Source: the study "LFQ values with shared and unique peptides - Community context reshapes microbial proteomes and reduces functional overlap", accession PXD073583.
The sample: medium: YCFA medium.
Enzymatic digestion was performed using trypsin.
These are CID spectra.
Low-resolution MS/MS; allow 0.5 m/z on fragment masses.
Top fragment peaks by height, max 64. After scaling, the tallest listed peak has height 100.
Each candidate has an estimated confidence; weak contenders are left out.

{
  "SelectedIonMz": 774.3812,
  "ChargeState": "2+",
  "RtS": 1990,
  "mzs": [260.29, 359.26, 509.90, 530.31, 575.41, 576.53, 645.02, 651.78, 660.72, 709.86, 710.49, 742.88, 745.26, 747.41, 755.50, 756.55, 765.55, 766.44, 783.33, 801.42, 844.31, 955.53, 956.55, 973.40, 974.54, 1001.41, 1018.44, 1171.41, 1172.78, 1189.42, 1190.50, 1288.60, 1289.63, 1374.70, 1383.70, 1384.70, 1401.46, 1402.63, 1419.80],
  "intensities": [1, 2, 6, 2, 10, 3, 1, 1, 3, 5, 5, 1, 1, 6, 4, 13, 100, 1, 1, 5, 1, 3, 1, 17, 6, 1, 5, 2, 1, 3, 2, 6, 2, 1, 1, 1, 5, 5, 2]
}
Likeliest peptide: EVSVDRDGDSEVLK
Assignment confidence: 99%
Elemental formula: C63H106N18O27; Monoisotopic mass: 1546.7475 Da; Precursor mass error: +0.2 ppm; Share of listed intensity explained: 83%; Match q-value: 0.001; Protein match: Ig-like domain (Group 3) (SAMN02745229_03264, A0A1M6C3D4)
Peak identities: 260.29 [y2], 359.26 [y3], 509.90 [y9^2], 575.41 [y5], 576.53 [y5 isotope], 660.72 [y12^2], 709.86 [y13^2], 747.41 [y7], 765.55 [p-H2O^2], 801.42 [b7], 955.53 [b9-H2O], 973.40 [b9], 974.54 [b9 isotope], 1018.44 [y9], 1189.42 [b11], 1190.50 [b11 isotope], 1288.60 [b12], 1289.63 [b12 isotope], 1401.46 [b13], 1402.63 [b13 isotope]